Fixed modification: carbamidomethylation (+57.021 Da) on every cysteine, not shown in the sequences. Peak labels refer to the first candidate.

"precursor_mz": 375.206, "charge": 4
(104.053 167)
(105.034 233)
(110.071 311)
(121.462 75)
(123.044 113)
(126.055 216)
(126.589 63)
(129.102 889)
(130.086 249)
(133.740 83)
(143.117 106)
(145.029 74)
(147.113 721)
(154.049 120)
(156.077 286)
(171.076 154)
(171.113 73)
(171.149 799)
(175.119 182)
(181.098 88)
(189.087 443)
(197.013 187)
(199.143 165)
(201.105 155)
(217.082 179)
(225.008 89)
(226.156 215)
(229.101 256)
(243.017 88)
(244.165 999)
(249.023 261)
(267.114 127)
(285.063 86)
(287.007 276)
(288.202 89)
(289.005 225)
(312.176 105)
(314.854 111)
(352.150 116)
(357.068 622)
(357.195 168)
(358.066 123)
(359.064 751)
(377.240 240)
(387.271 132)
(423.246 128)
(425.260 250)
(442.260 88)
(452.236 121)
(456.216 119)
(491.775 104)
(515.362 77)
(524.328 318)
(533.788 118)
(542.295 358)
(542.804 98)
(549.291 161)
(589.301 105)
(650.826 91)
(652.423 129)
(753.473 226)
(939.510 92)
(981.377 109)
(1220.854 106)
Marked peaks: Imm-H 110.07, y1 156.08, a2 171.15, b2 199.14, y2 312.18, y6^2+ 377.24, y3 425.26, y8^2+ 491.78, y4 524.33, y9-17^2+ 533.79, y9^2+ 542.30, y5 652.42, y6 753.47
Top candidate: VVSETNDTKVLRH 0.99
PTMs: none | Elemental formula: C63H108N20O22 | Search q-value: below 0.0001 | From protein: Keratin, type I cytoskeletal 18 (KRT18, P05783) | Species: Homo sapiens | Neutral mass: 1496.795 Da | Order taken from the database: S3-E4, N6-D7

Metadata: The study covers Homo sapiens and Mus musculus. Proteins were digested with trypsin. The data come from Q Exactive.